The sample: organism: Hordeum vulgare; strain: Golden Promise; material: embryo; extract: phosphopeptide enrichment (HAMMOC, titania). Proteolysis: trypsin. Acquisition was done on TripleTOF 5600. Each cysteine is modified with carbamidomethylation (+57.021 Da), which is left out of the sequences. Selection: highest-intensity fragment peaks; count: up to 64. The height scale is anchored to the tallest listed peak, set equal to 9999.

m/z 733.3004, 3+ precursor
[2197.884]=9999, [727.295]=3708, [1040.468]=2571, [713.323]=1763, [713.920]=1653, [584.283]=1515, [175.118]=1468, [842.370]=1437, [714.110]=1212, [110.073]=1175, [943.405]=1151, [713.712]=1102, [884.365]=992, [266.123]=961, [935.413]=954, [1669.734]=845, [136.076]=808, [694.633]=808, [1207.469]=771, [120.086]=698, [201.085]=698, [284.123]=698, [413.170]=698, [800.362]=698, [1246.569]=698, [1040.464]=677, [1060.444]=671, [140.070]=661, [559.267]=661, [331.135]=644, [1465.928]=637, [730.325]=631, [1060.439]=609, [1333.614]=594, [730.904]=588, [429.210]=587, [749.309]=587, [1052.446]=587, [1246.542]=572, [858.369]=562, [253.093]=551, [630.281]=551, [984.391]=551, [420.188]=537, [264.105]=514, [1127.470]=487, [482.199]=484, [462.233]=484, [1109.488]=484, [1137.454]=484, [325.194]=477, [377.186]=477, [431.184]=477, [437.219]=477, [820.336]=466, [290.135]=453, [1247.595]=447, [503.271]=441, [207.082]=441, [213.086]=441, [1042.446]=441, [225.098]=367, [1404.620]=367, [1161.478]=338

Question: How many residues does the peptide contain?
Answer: Peptide length = 19 residues.

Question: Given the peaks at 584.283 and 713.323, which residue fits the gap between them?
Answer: The match is glutamate (E): gap 129.040, residue mass 129.043.

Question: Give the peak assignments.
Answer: y(1) (175.118), y(3) (437.219), y(4) (584.283), y(5) (713.323), y(6) (842.370), y(7) (943.405), y(8) (1040.468), y(9) (1207.469), y(13)^2 (820.336), y(15)^2 (884.365), y(17)^2 (984.391), b(4) (431.184), y(3)-NH3 (420.188), y(9)-H3PO4 (1109.488), y(10)-H3PO4 (1246.542), y(12)-H3PO4 (1404.620), y(15)-H3PO4 (1669.734), y(17)-H3PO4^2 (935.413), b(2)-H2O (213.086), b(3)-H2O (284.123), b(4)-H2O (413.170), b(8)-H2O (749.309), b(11)-H3PO4 (1060.444), p-H2O^3 (727.295), p (2197.884), internal-SH (225.098), internal-AGH (266.123), Imm-H (110.073)

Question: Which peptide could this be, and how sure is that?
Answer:
- ETAEAGHASHS(+79.97)PTEEFFDR (confident, 98%)